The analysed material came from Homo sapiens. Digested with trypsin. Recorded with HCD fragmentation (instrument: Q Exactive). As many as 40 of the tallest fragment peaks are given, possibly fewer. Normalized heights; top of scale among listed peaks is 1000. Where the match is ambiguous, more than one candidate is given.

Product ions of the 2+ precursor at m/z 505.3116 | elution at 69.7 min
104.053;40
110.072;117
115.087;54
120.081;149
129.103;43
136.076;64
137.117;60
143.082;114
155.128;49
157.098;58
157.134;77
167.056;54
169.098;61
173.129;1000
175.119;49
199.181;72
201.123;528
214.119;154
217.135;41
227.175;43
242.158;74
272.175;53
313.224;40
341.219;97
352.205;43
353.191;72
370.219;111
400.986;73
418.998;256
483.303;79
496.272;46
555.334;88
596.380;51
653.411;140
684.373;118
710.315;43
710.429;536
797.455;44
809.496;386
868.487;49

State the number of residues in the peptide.
It contains 10 residues.

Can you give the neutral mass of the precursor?
A neutral mass of 1008.609 Da follows from (m/z − 1.00728) × 2.

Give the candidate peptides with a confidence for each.
SLVGGLLQSK[+8.0142] (prob. 0.99)

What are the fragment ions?
173.129 a2, 710.429 y7, 201.123 b2, 809.496 y8, 214.119 internal-VGG, 653.411 y6, 370.219 y3, 341.219 internal-GGLL, 483.303 y4, 242.158 y2, 353.191 y3-NH3, 199.181 internal-LL-CO, 137.117 y1-H2O, 157.098 internal-VG, 596.380 y5, 155.128 y1, 129.103 internal-VG-CO, 227.175 internal-LL, 352.205 y3-H2O